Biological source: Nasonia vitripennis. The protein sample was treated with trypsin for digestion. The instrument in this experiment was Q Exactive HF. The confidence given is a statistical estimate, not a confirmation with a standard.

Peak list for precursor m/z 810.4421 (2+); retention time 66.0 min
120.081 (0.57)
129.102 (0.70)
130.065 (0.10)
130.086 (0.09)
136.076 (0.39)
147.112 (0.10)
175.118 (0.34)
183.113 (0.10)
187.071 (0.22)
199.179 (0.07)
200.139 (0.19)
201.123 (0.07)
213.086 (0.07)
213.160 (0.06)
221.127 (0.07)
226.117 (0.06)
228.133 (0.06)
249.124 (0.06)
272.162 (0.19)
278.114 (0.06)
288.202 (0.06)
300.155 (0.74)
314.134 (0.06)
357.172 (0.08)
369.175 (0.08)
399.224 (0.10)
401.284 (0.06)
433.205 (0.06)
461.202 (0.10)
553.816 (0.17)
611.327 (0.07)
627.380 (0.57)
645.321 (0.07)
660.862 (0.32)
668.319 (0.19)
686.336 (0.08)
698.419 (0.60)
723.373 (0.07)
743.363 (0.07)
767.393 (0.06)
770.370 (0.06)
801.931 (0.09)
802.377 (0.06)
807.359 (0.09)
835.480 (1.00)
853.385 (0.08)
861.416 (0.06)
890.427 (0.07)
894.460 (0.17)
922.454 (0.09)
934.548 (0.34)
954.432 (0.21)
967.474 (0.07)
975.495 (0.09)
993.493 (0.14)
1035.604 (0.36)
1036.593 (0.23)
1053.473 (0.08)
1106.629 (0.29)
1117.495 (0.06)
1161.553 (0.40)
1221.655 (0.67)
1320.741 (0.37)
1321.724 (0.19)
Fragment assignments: y1 175.12, y2 288.20, y3 401.28, y5 627.38, y6 698.42, y7 835.48, y8 934.55, y9 1035.60, y10 1106.63, y10^2 553.82, y11 1221.66, y11^2 611.33, y12 1320.74, y12^2 660.86, b2 187.07, b3 300.16, b4 399.22, b7 686.34, b9 922.45, b10 993.49, b14^2 723.37, b7-18 668.32, b8-18 767.39, b10-18 975.50, a3 272.16, a9 894.46, prec-17^2 801.93, int TV-18 183.11, int TV 201.12, int IV 213.16
Hits:
1. DAIVDATVHAPELIR 99%
Calculated monoisotopic mass: 1618.8679 Da | Intensity explained: 62% | Bonds covered: 12 of 14